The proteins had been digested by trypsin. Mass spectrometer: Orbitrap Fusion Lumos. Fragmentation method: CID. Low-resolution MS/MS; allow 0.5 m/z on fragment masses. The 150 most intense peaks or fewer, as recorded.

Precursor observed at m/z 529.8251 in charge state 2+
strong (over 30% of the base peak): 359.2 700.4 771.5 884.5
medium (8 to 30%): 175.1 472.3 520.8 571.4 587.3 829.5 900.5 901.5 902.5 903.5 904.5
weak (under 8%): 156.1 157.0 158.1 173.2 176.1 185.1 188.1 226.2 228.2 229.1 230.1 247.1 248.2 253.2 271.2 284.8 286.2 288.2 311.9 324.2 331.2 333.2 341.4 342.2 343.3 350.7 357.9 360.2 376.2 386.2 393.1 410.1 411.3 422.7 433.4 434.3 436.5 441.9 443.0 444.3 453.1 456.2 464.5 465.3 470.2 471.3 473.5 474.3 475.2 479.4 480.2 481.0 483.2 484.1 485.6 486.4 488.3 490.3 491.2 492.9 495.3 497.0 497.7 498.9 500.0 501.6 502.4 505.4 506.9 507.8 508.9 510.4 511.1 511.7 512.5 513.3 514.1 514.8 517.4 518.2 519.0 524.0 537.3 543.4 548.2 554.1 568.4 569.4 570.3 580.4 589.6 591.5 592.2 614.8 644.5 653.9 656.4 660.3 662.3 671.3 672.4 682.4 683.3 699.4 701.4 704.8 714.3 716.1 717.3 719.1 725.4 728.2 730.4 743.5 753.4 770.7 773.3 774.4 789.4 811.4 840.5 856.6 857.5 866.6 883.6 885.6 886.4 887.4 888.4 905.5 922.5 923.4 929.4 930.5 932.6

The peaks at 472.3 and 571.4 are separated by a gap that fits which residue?
The observed gap, 99.1, agrees with the residue mass of valine (V), 99.1.

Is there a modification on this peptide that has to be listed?
Yes (a TMT 6/10/11-plex tag on the N-terminus).

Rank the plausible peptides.
[+229.1629]-ELVEALR - 95%

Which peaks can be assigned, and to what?
175.1	y1
488.3	y4
587.3	y5
700.4	y6
350.7	y6^2
472.3	b2
571.4	b3
771.5	b5
884.5	b6
158.1	y1-17
271.2	y2-17
342.2	y3-17
331.2	a1
444.3	a2
672.4	a4
856.6	a6
359.2	y3 or b1
520.8	precursor-18^2
473.5	b2 isotope
701.4	y6 isotope
885.6	b6 isotope

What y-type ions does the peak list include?
y1, y4, y5 and y6.